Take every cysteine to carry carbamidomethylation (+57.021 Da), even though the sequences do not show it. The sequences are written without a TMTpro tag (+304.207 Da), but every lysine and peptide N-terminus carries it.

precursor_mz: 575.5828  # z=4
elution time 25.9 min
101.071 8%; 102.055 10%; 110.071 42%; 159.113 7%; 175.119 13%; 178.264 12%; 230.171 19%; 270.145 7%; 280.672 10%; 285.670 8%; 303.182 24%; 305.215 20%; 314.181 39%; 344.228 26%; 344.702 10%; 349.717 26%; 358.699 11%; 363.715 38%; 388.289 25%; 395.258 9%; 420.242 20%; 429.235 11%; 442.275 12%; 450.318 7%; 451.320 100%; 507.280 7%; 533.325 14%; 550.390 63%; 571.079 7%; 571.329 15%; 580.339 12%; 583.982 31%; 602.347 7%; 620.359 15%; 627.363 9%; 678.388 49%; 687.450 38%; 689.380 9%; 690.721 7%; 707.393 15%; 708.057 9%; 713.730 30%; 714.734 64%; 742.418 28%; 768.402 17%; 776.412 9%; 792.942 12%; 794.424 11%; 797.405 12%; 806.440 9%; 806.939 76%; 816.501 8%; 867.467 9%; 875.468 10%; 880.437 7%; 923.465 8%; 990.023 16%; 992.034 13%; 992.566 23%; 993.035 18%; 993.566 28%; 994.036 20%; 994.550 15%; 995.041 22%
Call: DLSSSEKQEHVK, 0.99
Modified residues: only the fixed ones; Monoisotopic mass: 2298.3001 Da; Precursor error: +0.9 ppm; Intensity explained: 50%; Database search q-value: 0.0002; Protein match: Dynactin subunit 1 (Dctn1, O08788); Position in protein: 379-390; Precursor neutral mass: 2298.302 Da; Order not shown by the fragments: none
Assigned peaks: y1 = 451.320, b9^2+ = 806.939, y2 = 550.390, b7^2+ = 678.388, H immonium = 110.071, y3 = 687.450, b10^3+ = 583.982, b8^2+ = 742.418, y3^2+ = 344.228, b1 = 420.242, cleaved tag = 305.215, precursor-NH3^4+ = 571.329, b3 = 620.359, b4 = 707.393, b2 = 533.325, b5 = 794.424, b10^2+ = 875.468, E immonium = 102.055, y11^3+ = 627.363, b5-H2O = 776.412, b4-H2O = 689.380, b6 = 923.465, Q immonium = 101.071, precursor-H2O^4+ = 571.079, b3-H2O = 602.347

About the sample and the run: The origin of the sample is Mus musculus. The digesting enzyme was trypsin. The peptide ions were fragmented by HCD; the mass spectrometer was Orbitrap Fusion Lumos.